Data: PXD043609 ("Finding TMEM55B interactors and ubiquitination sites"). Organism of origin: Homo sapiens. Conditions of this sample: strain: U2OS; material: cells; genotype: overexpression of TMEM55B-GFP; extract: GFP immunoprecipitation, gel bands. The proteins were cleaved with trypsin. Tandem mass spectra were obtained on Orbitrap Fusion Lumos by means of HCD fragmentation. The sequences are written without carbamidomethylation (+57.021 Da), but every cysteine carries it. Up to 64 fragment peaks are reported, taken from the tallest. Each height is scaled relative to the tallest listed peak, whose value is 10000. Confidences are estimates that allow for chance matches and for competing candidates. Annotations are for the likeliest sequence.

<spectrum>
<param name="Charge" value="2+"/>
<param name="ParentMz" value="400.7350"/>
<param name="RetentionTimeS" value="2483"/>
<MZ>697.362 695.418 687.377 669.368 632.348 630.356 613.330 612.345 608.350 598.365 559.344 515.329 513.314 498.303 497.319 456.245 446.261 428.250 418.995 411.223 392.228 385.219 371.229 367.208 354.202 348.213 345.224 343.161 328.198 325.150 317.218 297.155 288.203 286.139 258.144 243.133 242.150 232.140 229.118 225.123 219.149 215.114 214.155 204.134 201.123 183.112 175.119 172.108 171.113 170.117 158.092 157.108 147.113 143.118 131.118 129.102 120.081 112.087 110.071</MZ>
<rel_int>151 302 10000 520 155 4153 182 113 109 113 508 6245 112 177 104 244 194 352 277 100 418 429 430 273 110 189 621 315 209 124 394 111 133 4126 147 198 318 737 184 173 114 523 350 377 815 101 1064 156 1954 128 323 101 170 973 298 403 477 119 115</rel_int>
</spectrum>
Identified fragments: 112.087: imm(R-NH3), 143.118: a2, 157.108: y1-H2O, 158.092: y1-NH3, 171.113: b2, 175.119: y1, 201.123: int. DL-CO, 215.114: y2-NH3, 229.118: int. DL, 232.140: y2, 258.144: a3, 286.139: b3, 328.198: y3-NH3, 343.161: int. GDLG, 345.224: y3, 385.219: y4-NH3, 428.250: a5, 456.245: b5, 498.303: y5-NH3, 515.329: y5, 612.345: y6-H2O, 613.330: y6-NH3, 630.356: y6, 669.368: y7-H2O, 687.377: y7
Top candidate: LGDLGLGR
Conf.: 99%
Mods: none; Monoisotopic mass: 799.4552 Da; Explained intensity: 82%; Backbone bonds with an ion: 6 of 7; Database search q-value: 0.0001; Measured neutral mass: 799.455 Da; Residues whose order the peaks leave open: L4-G5